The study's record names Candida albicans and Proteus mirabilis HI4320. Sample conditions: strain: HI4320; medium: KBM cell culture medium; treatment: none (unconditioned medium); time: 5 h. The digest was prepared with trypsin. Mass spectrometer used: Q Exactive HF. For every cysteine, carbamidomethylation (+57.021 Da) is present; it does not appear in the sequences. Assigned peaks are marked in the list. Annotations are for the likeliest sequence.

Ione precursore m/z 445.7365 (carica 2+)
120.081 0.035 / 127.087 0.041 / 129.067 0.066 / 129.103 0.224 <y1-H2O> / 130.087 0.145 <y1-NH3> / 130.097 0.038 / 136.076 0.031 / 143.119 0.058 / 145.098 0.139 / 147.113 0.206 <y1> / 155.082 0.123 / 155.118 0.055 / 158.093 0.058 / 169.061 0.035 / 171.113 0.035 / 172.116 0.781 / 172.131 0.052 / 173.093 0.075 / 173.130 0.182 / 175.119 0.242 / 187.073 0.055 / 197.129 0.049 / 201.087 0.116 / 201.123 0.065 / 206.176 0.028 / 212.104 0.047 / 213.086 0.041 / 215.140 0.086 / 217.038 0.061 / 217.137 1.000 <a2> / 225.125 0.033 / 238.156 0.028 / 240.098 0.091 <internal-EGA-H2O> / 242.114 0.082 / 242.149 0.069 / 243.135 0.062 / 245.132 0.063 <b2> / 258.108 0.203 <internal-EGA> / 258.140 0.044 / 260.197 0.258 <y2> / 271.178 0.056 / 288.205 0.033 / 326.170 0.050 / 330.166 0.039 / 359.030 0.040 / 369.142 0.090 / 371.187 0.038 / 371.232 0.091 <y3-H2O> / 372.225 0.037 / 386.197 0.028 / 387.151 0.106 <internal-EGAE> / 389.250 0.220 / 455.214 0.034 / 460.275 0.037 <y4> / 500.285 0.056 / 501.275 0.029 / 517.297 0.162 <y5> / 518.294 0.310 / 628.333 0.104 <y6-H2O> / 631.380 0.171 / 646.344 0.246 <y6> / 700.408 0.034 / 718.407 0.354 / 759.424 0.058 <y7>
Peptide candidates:
1. MIEGAELK: 99%
Molecular formula: C38H67N9O13S
Mass error: +0.6 ppm
Intensity explained: 40%
Bonds covered: 6 of 7
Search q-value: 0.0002
Protein: Exported amino acid deaminase (PMI2149, B4F1F9)
Residues: 172-179
Taxon: Proteus mirabilis